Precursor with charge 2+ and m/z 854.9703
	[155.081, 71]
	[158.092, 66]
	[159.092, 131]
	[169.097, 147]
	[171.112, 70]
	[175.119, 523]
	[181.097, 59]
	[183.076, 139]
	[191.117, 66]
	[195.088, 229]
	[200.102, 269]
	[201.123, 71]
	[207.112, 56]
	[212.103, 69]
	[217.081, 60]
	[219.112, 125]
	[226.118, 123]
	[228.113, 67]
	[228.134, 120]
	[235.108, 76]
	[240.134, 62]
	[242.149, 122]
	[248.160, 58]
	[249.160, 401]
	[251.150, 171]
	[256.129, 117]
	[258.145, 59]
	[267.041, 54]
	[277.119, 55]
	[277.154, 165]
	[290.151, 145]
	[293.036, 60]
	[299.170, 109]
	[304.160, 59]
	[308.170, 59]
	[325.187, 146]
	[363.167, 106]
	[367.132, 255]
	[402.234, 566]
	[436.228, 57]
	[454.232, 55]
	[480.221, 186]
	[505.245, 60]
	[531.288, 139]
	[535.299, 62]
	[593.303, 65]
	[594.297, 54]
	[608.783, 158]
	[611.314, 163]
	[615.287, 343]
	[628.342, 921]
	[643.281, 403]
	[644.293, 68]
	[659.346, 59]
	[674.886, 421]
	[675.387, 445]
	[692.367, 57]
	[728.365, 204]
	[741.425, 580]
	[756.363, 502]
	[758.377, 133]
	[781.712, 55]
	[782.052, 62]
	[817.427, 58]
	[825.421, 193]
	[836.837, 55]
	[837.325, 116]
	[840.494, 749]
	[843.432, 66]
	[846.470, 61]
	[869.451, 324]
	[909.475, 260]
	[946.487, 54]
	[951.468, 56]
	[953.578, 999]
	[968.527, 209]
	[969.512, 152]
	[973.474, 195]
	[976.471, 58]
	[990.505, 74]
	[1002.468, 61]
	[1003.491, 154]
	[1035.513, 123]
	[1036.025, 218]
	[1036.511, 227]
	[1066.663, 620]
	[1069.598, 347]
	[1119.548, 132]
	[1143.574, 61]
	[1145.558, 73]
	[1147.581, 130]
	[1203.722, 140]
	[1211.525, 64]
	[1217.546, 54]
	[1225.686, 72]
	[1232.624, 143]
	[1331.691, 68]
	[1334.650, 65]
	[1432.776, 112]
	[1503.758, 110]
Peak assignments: y1 (175.119); y2 (304.160); y4 (531.288); y5 (628.342); y6 (741.425); y7 (840.494); y8 (953.578); y9 (1066.663); y10 (1203.722); y12 (1432.776); b2 (277.154); b5 (643.281); b6 (756.363); b7 (869.451); b8 (968.527); y1-NH3 (158.092); y5-NH3 (611.314); a2 (249.160); a5 (615.287); PN internal (212.103); IN internal (228.134); HL internal (251.150); INDH internal (480.221)
Peptide call: YINDHLLVIPNIER, probability 0.99
PTMs: none | Precursor error: -2.8 ppm | Protein match: Transcription regulator AsnC/Lrp ligand binding domain-containing protein (SPO1164, Q5LU91) | Residues: 72-85 | Observed mass: 1707.926 Da | Order not fixed by the main ion series: Y1-I2, N3-D4, N11-I12
Another precursor seems to contribute: QPVEAADLTHGDVIEFGEQGPLSR (3+), giving b2 (226.118); b3 (325.187); b4 (454.232); y8 (843.432); y9 (990.505); b11 (1119.548); y11 (1232.624); y12 (1331.691)

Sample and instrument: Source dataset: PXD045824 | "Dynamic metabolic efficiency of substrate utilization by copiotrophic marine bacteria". Organisms in this study: Alteromonas macleodii and Ruegeria pomeroyi DSS-3. Conditions of this sample: strain: DSS-3; material: cells; medium: acetate. Digestion protease: trypsin. Data were collected on Orbitrap Fusion.